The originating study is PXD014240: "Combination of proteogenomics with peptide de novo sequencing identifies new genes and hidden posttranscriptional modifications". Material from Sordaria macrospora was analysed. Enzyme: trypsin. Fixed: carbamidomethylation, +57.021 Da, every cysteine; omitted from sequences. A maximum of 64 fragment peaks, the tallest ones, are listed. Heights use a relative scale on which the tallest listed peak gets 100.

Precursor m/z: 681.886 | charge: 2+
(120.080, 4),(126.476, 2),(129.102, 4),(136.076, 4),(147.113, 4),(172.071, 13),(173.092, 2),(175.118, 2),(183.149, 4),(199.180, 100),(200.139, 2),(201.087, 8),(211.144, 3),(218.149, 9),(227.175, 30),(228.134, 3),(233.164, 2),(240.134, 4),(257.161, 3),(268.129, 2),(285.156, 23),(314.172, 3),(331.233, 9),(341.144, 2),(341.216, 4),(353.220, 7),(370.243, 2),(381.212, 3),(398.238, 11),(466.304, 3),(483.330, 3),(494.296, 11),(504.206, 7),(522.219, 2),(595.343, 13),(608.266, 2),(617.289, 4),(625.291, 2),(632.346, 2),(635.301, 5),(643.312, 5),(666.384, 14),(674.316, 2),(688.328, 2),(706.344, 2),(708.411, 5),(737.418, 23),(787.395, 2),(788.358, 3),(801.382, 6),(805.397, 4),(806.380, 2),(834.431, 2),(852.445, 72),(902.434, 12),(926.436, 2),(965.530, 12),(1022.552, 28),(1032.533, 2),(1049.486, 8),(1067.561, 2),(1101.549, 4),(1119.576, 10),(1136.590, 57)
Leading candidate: LINGIDAATYLAK
Confidence: confident
Other contenders: none in contention
Mods: none | Molecular formula: C62H103N15O19 | Calculated monoisotopic mass: 1361.7555 Da | Explained intensity: 77% | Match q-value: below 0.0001 | Species: Sordaria macrospora | Neutral mass: 1361.757 Da | Order not fixed by the main ion series: none
What each peak is: 147.113 y1 | 218.149 y2 | 331.233 y3 | 494.296 y4 | 595.343 y5 | 666.384 y6 | 737.418 y7 | 852.445 y8 | 965.530 y9 | 1022.552 y10 | 1136.590 y11 | 227.175 b2 | 341.216 b3 | 398.238 b4 | 1032.533 b10 | 129.102 y1-H2O | 200.139 y2-H2O | 834.431 y8-H2O | 1119.576 y11-NH3 | 381.212 b4-NH3 | 199.180 a2 | 370.243 a4 | 172.071 internal-NG | 173.092 internal-AT | 228.134 internal-IN | 285.156 internal-ING | 136.076 imm. Y